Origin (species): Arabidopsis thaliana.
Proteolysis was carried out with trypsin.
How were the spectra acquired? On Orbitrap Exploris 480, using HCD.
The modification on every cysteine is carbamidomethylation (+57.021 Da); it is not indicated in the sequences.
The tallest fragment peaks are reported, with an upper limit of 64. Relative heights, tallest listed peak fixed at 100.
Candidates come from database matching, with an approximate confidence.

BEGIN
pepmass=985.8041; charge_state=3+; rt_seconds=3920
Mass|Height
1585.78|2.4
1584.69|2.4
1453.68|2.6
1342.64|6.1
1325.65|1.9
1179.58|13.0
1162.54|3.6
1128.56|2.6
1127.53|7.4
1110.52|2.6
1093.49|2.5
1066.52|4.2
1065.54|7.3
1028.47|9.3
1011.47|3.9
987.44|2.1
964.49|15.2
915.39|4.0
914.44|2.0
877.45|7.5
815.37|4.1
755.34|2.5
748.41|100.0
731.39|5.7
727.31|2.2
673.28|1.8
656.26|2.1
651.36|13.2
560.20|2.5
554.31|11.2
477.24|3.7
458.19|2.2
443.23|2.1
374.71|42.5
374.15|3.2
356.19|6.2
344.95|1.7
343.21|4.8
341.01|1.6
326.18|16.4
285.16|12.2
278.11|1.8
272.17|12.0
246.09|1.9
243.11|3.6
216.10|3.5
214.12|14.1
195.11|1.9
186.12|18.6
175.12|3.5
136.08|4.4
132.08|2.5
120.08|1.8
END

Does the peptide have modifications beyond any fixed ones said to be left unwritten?
Nope.

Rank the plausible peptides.
NVAASQDDNIVLMNQYNTSEPPPNAPR
Confidence: 99%

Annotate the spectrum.
  175.12 y1
  272.17 y2
  343.21 y3
  554.31 y5
  651.36 y6
  326.18 y6 2+
  748.41 y7
  374.71 y7 2+
  877.45 y8
  964.49 y9
  1065.54 y10
  1179.58 y11
  1342.64 y12
  214.12 b2
  285.16 b3
  356.19 b4
  443.23 b5
  915.39 b9
  1028.47 b10
  1127.53 b11
  731.39 y7-NH3
  1162.54 y11-NH3
  1453.68 y13-NH3
  1110.52 b11-NH3
  186.12 a2
  195.11 internal PP
  216.10 internal SQ
  246.09 internal MN
  278.11 internal YN
  374.15 internal MNQ
  458.19 internal DDNI
  136.08 immonium Y

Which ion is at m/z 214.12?
The peak at m/z 214.12 belongs to b2, i.e. the first 2 residues (NV), charge 1+.

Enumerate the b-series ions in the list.
b2, b3, b4, b5, b9, b10 and b11.